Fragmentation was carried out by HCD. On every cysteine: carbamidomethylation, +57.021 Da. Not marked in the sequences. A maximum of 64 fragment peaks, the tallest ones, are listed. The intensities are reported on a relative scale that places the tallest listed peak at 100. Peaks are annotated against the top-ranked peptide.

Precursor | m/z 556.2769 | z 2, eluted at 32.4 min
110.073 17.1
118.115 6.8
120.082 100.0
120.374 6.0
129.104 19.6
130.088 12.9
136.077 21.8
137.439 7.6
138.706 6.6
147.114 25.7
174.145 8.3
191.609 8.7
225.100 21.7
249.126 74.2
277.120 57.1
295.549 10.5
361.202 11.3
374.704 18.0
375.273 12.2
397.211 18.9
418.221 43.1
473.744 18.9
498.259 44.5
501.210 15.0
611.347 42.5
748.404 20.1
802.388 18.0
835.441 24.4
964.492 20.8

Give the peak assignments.
  147.11 y1
  397.21 y3
  498.26 y4
  611.35 y5
  748.40 y6
  374.70 y6 2+
  835.44 y7
  418.22 y7 2+
  964.49 y8
  277.12 b2
  501.21 b4
  802.39 b7
  129.10 y1-H2O
  130.09 y1-NH3
  473.74 y8-H2O 2+
  249.13 a2
  225.10 int. SH
  110.07 imm. H
  120.08 imm. F
  136.08 imm. Y

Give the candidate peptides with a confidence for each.
FESHITSYK (secure, 99%)

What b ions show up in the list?
b2, b4 and b7.